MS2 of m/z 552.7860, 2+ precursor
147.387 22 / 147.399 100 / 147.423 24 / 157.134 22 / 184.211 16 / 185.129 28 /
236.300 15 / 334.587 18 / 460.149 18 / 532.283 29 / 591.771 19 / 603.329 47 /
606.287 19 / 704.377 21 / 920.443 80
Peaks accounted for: {"y(5)": 532.283, "y(6)": 603.329, "y(7)": 704.377, "y(9)": 920.443, "b(2)": 185.129, "a(2)": 157.134}
Ranking: {"LATDTAGSNVR": "strong"}
Precursor mass error: +0.3 ppm | Matched intensity: 48% | Bond coverage: 4 of 10 | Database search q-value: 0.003 | From protein: Peroxisomal ATPase PEX1 (LOC113493089, A0A7E5VEH8) | Protein's organism: Trichoplusia ni

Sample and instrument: The study's record names Spodoptera frugiperda and Trichoplusia ni. Sample details: strain: High Five; material: cells; extract: tryptic peptides, high pH reversed-phase prefractionated; method: MaxQuant Andromeda peak list, HCD FTMS. The proteins were cleaved with trypsin. Fragment m/z values are singly charged equivalents where a charge could be assigned, and as recorded otherwise.